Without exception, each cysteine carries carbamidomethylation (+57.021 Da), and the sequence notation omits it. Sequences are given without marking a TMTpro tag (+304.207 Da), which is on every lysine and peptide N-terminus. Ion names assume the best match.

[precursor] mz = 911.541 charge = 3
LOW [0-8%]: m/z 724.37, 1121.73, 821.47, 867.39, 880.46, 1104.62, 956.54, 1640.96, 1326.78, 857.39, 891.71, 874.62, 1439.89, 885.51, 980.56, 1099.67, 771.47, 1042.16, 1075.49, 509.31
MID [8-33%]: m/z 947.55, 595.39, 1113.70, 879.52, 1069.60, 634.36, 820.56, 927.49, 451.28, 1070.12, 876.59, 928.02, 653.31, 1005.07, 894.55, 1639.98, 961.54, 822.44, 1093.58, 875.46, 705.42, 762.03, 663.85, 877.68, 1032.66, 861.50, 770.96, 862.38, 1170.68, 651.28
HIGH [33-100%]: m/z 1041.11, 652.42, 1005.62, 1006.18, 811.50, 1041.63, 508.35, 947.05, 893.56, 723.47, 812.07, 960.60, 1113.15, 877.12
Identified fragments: 451.28: y1 +K; 508.35: y2 +G; 595.39: y3 +S; 652.42: y4 +G; 723.47: y5 +A; 822.44: y6 +V; 879.52: y7 +G; 980.56: y8 +T; 1093.58: y9 +I; 960.60: b6; 1170.68: b8 +PL; 1326.78: b10 +GV; 1439.89: b11 +L; 770.96: b12^2 +T; 1639.98: b13 +V; 820.56: b13^2; 877.12: b14^2 +I; 927.49: b15^2 +T; 956.54: b16^2 +G; 1005.62: b17^2 +V; 1041.11: b18^2 +A; 1069.60: b19^2 +G; 1113.15: b20^2 +S; 634.36: y4-H2O; 705.42: y5-H2O; 861.50: y7-H2O; 762.03: b12-H2O^2; 811.50: b13-H2O^2; 947.05: b16-H2O^2; 509.31: y2 iso1; 653.31: y4 iso1; 724.37: y5 iso1; 880.46: y7 iso1; 961.54: b6 iso1; 1640.96: b13 iso1
Best hit: NVDVDIPLGVLTVITGVAGSGK
Reliability: 99%
Competing matches: nothing close
Calculated monoisotopic mass: 2731.5981 Da
Share of listed intensity explained: 65%
Bond coverage: 14 of 21
Species: Streptomyces formicae
Measured neutral mass: 2731.601 Da

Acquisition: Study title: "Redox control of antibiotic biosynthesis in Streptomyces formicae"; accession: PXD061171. The sample comes from Streptomyces formicae. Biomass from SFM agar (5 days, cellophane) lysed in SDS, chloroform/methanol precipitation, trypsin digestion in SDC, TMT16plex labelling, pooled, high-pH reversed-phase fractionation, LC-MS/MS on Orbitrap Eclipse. Conditions of this sample: material: whole-cell biomass; medium: SFM agar; time: 5 days growth. Proteins were subjected to digestion with trypsin. Measured on Orbitrap Eclipse (CID). Low-resolution MS/MS; allow 0.5 m/z on fragment masses.